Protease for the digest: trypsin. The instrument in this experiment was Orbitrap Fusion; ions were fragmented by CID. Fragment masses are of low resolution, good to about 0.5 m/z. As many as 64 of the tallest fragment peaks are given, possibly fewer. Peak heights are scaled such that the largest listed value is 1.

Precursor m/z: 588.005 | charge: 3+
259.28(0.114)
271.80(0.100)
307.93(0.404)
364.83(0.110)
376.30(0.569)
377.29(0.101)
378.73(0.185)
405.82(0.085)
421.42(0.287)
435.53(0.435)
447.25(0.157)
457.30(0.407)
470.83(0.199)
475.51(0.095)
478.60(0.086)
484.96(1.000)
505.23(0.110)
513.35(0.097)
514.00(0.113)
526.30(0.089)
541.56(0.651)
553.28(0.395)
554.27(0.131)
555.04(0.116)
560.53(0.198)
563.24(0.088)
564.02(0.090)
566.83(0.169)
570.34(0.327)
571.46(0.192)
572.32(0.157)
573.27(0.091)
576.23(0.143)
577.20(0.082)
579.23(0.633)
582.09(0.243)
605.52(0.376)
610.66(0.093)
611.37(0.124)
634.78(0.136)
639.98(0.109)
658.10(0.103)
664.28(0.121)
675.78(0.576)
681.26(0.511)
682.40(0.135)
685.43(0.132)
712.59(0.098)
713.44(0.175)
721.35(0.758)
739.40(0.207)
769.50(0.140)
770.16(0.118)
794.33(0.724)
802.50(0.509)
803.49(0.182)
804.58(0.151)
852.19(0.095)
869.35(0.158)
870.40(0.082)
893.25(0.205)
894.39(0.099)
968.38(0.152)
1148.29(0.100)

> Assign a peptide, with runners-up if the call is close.
[TMT6plex]-LRDAAIVIQC[Carbamidomethyl]AFR, probability 99%

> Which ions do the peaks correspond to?
484.96: b7(2+), 721.35: b11(2+), 794.33: y6 or b12(2+), 541.56: b8(2+), 681.26: y5, 435.53: b6(2+), 307.93: b3(2+), 553.28: y4, 605.52: b9(2+), 582.09: prec-H2O(3+), 739.40: b5-NH3, 893.25: y7, 378.73: b5(2+), 869.35: b6, 447.25: y7(2+), 968.38: b7, 682.40: y5 iso1, 685.43: b4 or b10(2+), 554.27: y4 iso1, 664.28: y5-NH3, 894.39: y7 iso1, 870.40: b6 iso1